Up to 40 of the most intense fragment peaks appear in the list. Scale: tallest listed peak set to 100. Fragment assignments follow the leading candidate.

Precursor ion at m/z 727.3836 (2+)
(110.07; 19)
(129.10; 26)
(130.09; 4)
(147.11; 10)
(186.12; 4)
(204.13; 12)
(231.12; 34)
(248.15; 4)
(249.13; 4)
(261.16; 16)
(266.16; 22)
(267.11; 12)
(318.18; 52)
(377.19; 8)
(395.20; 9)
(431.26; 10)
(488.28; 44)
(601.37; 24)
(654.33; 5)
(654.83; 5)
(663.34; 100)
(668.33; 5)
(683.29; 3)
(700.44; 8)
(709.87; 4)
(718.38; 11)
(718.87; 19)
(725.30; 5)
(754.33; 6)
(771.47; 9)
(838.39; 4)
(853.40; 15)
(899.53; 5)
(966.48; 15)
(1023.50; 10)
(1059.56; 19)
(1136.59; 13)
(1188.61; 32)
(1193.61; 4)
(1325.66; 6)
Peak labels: y1+ 147.11; y2+ 204.13; y3+ 261.16; y4+ 318.18; y5+ 431.26; y6+ 488.28; y7+ 601.37; y8+ 700.44; y9+ 771.47; y10+ 899.53; y11+ 1059.56; y12+ 1188.61; y13+ 1325.66; y13++ 663.34; b2+ 266.16; b3+ 395.20; b5+ 683.29; b6+ 754.33; b7+ 853.40; b8+ 966.48; b9+ 1023.50; b10+ 1136.59; b11+ 1193.61; b13++ 654.33; y1-H2O+ 129.10; y1-NH3+ 130.09; y2-H2O+ 186.12; y13-NH3++ 654.83; b2-H2O+ 248.15; b2-NH3+ 249.13; b3-H2O+ 377.19; precursor-H2O++ 718.38; precursor-NH3++ 718.87; internal HE 267.11; H immonium 110.07
Ranked matches:
- KHEC[+57.0215]QAVIGIGGGK	99%
Modifications: carbamidomethylation on C4
Molecular formula: C61H104N20O19S
Theoretical neutral mass: 1452.7507 Da
Matched intensity: 92%
Bond coverage: 13 of 13
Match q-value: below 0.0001
Protein: Glycerol dehydrogenase (GPY51_23010, A0A6L9JRX2)
Protein positions: 82-95
Taxon: Photorhabdus laumondii
Order not fixed by the main ion series: none

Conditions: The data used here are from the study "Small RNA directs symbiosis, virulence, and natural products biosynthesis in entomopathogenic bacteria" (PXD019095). The biological material was derived from Photorhabdus laumondii. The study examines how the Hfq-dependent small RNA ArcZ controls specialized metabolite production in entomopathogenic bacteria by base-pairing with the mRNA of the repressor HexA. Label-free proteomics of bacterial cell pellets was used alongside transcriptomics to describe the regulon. Peptides were generated by digestion with trypsin. Data were collected on Q Exactive.